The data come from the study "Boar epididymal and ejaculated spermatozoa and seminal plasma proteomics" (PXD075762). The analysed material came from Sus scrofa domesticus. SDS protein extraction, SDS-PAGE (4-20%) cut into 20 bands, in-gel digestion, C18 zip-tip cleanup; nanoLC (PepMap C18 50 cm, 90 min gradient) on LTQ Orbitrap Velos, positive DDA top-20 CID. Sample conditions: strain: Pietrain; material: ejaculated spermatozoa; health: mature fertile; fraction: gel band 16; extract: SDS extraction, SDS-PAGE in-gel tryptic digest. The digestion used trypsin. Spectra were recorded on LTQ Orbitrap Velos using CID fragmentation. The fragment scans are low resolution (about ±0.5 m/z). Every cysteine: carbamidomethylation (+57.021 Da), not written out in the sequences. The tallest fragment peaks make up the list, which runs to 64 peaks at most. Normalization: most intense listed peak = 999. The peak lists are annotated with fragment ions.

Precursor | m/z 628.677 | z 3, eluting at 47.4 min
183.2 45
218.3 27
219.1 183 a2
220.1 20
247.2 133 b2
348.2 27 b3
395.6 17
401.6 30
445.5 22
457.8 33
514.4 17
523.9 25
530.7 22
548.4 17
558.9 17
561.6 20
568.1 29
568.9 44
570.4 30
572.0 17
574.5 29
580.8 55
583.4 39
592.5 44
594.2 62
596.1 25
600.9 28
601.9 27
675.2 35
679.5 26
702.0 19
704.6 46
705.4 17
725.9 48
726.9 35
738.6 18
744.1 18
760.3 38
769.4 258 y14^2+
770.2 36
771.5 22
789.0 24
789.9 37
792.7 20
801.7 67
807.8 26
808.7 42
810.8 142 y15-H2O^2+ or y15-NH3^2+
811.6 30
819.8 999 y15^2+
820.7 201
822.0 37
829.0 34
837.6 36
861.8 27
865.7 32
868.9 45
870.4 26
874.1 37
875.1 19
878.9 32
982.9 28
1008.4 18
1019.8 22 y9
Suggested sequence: M(ox)VTSTDVDIVFSKVKAK, fairly high, 95%
Elemental formula: C83H142N20O27S
Monoisotopic mass: 1883.0074 Da
Protein match: Tubulin polymerization promoting protein family member 2 (TPPP2, A0A8D0QLY7)